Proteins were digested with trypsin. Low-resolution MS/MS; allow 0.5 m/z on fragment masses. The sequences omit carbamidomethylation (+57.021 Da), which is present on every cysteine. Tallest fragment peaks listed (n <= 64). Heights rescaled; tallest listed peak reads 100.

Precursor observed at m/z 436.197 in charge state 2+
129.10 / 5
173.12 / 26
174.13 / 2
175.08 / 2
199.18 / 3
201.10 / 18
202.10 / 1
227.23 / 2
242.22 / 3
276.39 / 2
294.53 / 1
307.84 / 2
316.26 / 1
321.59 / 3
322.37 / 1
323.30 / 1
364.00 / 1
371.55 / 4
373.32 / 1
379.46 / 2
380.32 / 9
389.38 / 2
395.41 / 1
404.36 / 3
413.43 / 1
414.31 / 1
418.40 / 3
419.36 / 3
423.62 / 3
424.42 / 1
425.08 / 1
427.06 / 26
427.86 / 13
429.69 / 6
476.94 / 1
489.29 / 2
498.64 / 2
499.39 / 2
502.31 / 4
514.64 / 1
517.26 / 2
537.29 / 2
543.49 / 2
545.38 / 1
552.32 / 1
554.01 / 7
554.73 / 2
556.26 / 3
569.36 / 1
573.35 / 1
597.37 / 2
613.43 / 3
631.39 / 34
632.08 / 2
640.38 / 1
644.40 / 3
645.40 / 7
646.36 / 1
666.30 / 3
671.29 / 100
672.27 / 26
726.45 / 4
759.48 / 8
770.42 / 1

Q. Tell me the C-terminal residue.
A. The residue is lysine (K).

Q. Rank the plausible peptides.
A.
1. TVDDFM[Oxidation]K (good, 85%)

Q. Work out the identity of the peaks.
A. [(671.29, "y5"), (672.27, "y5 M+1"), (427.06, "prec-H2O++"), (173.12, "a2"), (201.10, "b2"), (129.10, "y1-H2O"), (556.26, "y4")]

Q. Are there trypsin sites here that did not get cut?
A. The peptide contains none.